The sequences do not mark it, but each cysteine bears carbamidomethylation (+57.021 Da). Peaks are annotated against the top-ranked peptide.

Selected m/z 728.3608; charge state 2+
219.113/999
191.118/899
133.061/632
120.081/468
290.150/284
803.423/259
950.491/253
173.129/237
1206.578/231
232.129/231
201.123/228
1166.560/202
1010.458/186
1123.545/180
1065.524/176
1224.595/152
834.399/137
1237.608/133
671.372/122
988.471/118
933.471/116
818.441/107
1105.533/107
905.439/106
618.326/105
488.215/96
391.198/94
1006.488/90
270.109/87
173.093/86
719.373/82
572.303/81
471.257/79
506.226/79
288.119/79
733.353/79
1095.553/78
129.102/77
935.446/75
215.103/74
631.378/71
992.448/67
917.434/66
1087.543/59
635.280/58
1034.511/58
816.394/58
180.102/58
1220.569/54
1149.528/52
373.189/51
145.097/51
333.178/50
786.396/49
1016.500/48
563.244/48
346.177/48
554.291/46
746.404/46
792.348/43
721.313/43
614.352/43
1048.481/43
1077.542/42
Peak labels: immonium F (120.08), y1 (133.06), internal-AT-CO (145.10), internal-AT (173.09), internal-TV-CO (173.13), a2 (191.12), internal-TV (201.12), y2-NH3 (215.10), b2 (219.11), y2 (232.13), internal-ATD-H2O (270.11), internal-ATD (288.12), b3 (290.15), y3 (333.18), b4-H2O (373.19), b4 (391.20), b5-H2O (488.22), b5 (506.23), y6-NH3 (614.35), y6 (631.38), b6-H2O (635.28), y7 (746.40), y8-NH3 (786.40), y8 (803.42), y9-NH3 (933.47), y9 (950.49), b10-H2O (992.45), b10 (1010.46), y10 (1065.52), a11 (1095.55), b11-H2O (1105.53), b11 (1123.55), y11 (1166.56), b12-H2O (1206.58), y12-NH3 (1220.57), b12 (1224.60), y12 (1237.61)
Possible peptides:
  AFATDFGDKGITVN [99%]
Modified residues: none | Precursor error: +2.0 ppm | Explained intensity: 78% | Cleavages seen: 11 of 13 | Observed mass: 1454.707 Da | Termini: one end was not made by the enzyme | Stretches of unproven order: A1-F2, K9-G10

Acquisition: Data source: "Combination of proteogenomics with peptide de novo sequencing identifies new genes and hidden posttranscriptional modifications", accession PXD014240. Sample source (organism): Sordaria macrospora. Conditions of this sample: strain: R19027 (wild type); genotype: wild type; genome: PRJNA391581; material: mycelium; time: 7 days; medium: BMM liquid medium; method: trypsin digestion, pH 8. Peptides were produced with trypsin as the protease.